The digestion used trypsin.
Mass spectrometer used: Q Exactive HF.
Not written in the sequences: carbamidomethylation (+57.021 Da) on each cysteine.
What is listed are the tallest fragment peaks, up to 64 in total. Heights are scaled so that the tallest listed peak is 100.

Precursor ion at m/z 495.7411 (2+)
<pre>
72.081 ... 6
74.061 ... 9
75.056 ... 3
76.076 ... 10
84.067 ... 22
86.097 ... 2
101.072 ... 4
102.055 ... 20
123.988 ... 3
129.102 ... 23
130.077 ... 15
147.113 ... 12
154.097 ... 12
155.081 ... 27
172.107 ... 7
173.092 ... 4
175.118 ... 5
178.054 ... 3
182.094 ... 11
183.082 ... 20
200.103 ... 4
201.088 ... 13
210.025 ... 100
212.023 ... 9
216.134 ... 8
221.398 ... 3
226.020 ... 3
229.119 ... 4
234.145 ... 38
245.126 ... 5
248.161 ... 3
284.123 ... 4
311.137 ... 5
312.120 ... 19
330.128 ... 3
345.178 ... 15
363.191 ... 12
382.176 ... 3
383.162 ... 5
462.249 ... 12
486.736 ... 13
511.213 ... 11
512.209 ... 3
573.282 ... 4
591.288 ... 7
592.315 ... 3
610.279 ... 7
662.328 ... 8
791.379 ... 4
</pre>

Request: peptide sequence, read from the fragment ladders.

The neutral mass of the precursor (m/z 495.7411, 2+) is 989.468 Da.

y ladder, starting at 19.018 for water plus a proton, read from the C-terminus:
y1 147.113: +128.095 = K
y2 234.145: +87.032 = S
y3 363.191: +129.046 = E
y4 462.249: +99.058 = V
y5 591.288: +129.039 = E
y6 662.328: +71.040 = A
y7 791.379: +129.051 = E
Remainder from the last y ion to MH+: 199.10 = a gap that fits A + Q (order open)

Result: [199.10 Da]EAEVESK, incomplete where a mass is shown.

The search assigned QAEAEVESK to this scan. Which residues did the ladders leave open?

199.10 Da is QA, whose residues add up to 199.096.
Its calculated mass is 989.467 Da, and the precursor gives 989.468.

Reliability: very strong, 99%
Peaks accounted for: imm(V) (72.081), a1 (101.072), imm(E) (102.055), y1-18 (129.102), y1 (147.113), a2 (172.107), b2-18 (182.094), b2 (200.103), y2-18 (216.134), y2 (234.145), b3-18 (311.137), b3-17 (312.120), internal-EAE (330.128), y3-18 (345.178), y3 (363.191), b4-18 (382.176), b4-17 (383.162), y4 (462.249), precursor-18(2+) (486.736), b5-18 (511.213), b5-17 (512.209), y5-18 (573.282), y5 (591.288), b6-18 (610.279), y6 (662.328), y7 (791.379)